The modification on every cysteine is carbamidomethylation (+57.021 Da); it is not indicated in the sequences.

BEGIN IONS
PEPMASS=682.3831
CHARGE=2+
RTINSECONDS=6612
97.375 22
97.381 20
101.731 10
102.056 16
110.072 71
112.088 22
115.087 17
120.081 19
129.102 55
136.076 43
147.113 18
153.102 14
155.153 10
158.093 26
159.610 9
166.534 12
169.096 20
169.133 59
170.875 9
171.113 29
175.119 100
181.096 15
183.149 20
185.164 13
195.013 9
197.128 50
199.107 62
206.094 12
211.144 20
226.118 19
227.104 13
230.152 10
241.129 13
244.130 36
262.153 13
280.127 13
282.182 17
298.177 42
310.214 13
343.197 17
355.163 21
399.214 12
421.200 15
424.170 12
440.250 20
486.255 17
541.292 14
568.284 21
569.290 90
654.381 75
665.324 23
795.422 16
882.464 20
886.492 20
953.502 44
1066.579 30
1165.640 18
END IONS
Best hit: TPVLASSVTYIGR (near certain, 99%)
Modified residues: none | Formula: C61H102N16O19 | Intensity explained: 32% | Protein's organism: Chlamydomonas reinhardtii | Observed mass: 1362.752 Da
Peak assignments: 175.119 y(1) | 199.107 b(2) | 953.502 y(9) | 136.076 imm Y | 298.177 b(3) | 1066.579 y(10) | 171.113 a(2) | 158.093 y(1)-NH3 | 112.088 imm R-NH3 | 882.464 y(8) | 1165.640 y(11) | 795.422 y(7) | 181.096 b(2)-H2O | 310.214 PVL internal

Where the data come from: The sample material stems from Chlamydomonas reinhardtii. The sample: strain: M32; genotype: wild type; material: isolated cilia. The peptides come from proteins digested with trypsin. Spectra were acquired by HCD fragmentation; the instrument was Q Exactive HF.